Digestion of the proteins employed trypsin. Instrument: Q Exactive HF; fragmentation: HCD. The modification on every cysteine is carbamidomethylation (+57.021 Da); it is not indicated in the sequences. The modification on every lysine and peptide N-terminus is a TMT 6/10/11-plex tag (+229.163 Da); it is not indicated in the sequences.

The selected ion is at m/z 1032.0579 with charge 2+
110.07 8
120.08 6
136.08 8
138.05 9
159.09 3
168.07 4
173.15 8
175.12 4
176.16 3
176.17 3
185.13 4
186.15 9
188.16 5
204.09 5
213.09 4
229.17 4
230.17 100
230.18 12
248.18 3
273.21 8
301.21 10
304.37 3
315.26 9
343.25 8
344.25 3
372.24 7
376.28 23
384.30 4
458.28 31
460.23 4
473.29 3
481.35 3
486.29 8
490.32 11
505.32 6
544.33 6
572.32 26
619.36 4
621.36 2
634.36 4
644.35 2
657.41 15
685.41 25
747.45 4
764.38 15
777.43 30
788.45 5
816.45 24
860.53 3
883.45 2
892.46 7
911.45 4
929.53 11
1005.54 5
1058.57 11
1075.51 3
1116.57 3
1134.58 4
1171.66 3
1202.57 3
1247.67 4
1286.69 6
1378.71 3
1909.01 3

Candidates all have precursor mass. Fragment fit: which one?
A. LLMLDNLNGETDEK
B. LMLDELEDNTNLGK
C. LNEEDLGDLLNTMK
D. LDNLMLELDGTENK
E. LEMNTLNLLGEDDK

D, LDNLMLELDGTENK.

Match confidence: 0.99
What each peak is: 376.28 [y1 +K], 490.32 [y2 +N], 619.36 [y3 +E], 777.43 [y5 +GT], 892.46 [y6 +D], 1005.54 [y7 +L], 1134.58 [y8 +E], 1247.67 [y9 +L], 1378.71 [y10 +M], 343.25 [b1 +L], 458.28 [b2 +D], 572.32 [b3 +N], 685.41 [b4 +L], 816.45 [b5 +M], 929.53 [b6 +L], 1058.57 [b7 +E], 1171.66 [b8 +L], 1286.69 [b9 +D], 473.29 [y2-17], 1116.57 [y8-18], 315.26 [a1], 544.33 [a3], 657.41 [a4], 788.45 [a5], 230.17 [intact tag]